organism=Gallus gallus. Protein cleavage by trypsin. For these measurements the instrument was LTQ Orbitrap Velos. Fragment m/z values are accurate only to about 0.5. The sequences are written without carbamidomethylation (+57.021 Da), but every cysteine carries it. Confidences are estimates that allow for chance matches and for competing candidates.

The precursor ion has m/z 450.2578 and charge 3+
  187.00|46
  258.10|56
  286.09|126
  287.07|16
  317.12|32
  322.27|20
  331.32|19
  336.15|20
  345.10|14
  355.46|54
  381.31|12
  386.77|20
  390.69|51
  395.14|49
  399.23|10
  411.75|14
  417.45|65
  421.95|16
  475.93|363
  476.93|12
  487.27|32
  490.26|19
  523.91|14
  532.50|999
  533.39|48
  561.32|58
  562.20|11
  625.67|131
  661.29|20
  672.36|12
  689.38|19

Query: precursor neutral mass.
1347.752 Da. Working: subtract the proton mass 1.00728 from the m/z, then multiply by 3.

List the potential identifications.
- VWIGLHRPAGSR, 0.99

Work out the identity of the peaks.
487.27 y5, 322.27 y6^2, 390.69 y7^2, 475.93 y9^2, 532.50 y10^2, 355.46 y10^3, 625.67 y11^2, 417.45 y11^3, 286.09 b2, 258.10 a2

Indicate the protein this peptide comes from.
Ovocleidin-17 (Q9PRS8), residues 75 to 86; the same sequence is also encoded elsewhere (other genes: 1).

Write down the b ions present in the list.
b2.